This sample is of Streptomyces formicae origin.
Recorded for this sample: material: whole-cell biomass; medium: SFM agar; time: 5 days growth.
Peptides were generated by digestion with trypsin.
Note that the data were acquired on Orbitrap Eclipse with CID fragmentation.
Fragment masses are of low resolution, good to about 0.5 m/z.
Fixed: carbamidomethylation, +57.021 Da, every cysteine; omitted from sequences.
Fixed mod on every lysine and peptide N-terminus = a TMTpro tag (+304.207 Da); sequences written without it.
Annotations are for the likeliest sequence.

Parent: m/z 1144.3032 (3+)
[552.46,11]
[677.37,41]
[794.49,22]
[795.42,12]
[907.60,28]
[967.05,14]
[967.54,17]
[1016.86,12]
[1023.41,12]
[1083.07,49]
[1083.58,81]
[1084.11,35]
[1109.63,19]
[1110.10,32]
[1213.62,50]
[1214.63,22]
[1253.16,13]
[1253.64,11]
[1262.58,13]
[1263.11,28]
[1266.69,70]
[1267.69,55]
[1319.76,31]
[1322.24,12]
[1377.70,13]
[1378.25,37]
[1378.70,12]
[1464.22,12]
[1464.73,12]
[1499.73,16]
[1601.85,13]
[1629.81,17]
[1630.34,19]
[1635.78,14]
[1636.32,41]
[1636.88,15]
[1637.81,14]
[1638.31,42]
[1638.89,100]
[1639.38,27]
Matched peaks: y2 = 552.46, b4 = 677.37, y5 = 794.49, y5 13C = 795.42, y6 = 907.60, y12++ = 967.54, y13++ = 1016.86, b14++ = 1083.58, y14++ = 1110.10, b9 = 1213.62, b9 13C = 1214.63, y17++ = 1253.16, b17-H2O++ = 1253.64, b17++ = 1263.11, y9 = 1266.69, y9 13C = 1267.69, y19++ = 1378.25, y21++ = 1464.22
Best match: TVGDIHNGDWVSFKPYVLGNATK
Confidence: 90%
Modifications: only the fixed ones; Molecular formula: C139[13C]21H247N33[15N]6O43; Calculated mass: 3429.8867 Da; Mass error: +0.3 ppm; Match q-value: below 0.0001; From protein: Cytochrome (KY5_6931, A0A291QJP6); Neutral mass: 3429.888 Da